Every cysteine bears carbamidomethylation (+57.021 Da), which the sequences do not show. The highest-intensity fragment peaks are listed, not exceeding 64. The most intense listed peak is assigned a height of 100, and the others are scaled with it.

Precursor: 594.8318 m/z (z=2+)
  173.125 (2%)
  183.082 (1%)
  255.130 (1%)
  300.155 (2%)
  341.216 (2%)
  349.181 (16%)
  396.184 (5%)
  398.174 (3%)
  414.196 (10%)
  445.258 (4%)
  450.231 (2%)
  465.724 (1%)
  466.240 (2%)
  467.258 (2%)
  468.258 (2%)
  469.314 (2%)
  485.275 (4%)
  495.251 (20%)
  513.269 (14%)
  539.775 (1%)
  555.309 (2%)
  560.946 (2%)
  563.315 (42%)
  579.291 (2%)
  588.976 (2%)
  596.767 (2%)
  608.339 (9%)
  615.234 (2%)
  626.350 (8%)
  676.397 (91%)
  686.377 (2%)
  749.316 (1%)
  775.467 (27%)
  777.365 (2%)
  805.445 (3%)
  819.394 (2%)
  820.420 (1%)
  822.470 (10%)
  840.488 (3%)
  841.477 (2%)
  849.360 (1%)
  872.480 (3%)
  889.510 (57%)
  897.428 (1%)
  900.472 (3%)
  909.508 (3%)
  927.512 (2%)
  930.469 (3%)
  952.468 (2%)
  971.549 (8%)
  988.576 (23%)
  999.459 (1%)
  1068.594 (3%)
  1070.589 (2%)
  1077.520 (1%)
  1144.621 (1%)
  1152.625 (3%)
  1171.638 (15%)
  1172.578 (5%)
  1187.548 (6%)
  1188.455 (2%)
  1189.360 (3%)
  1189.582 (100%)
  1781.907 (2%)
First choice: EAVNVLK[hydroxyisobutyryl]SSR 0.90
Chemical formula: C50H89N15O18
Monoisotopic mass: 1187.6510 Da
Share of listed intensity explained: 64%
Bond coverage: 7 of 9
Organism: Mus musculus
Residues whose order the peaks leave open: E1-A2, S9-R10
Marked peaks:
- 300.155: b3
- 349.181: y3
- 396.184: b4-H2O
- 414.196: b4
- 445.258: y7^2
- 485.275: a5
- 495.251: b5-H2O
- 513.269: b5
- 563.315: y4
- 608.339: b6-H2O
- 626.350: b6
- 676.397: y5
- 775.467: y6
- 822.470: b7-H2O
- 840.488: b7
- 872.480: y7-NH3
- 889.510: y7
- 909.508: b8-H2O
- 927.512: b8
- 971.549: y8-NH3
- 988.576: y8

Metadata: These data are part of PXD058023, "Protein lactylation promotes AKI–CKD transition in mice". Taxon: Mus musculus. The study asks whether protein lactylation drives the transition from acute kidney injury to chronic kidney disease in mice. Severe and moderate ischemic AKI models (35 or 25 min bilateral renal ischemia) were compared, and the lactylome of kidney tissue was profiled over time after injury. The sample: material: kidney. Protease: trypsin. Spectra from timsTOF Pro. Fragment m/z values are singly charged equivalents where a charge could be assigned, and as recorded otherwise.